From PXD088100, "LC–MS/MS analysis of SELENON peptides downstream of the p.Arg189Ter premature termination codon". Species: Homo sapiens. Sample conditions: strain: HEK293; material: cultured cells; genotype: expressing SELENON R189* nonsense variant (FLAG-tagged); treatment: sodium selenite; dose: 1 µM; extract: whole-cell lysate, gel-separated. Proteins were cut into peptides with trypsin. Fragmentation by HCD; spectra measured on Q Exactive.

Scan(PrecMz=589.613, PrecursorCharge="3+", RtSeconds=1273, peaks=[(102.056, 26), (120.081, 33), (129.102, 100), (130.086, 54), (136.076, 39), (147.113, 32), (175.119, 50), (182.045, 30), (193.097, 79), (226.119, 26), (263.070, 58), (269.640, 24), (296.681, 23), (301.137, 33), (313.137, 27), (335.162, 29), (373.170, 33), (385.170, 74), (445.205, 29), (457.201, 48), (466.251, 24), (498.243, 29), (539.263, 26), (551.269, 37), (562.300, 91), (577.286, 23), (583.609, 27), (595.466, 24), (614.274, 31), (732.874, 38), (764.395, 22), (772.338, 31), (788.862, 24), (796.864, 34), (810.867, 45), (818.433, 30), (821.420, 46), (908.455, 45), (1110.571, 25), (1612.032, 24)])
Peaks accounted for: 147.113 [y1], 296.681 [y5++], 764.395 [y7], 821.420 [y8], 908.455 [y9], 498.243 [y10++], 577.286 [y12++], 551.269 [y17+++], 614.274 [b6], 772.338 [b8], 810.867 [b17++], 129.102 [y1-H2O], 130.086 [y1-NH3], 583.609 [precursor-H2O+++], 120.081 [imm F]
Proposed sequence: DGRGPMTGSSGGDR[Dimethyl]GGFK
Confidence: 35%
Neutral mass: 1765.817 Da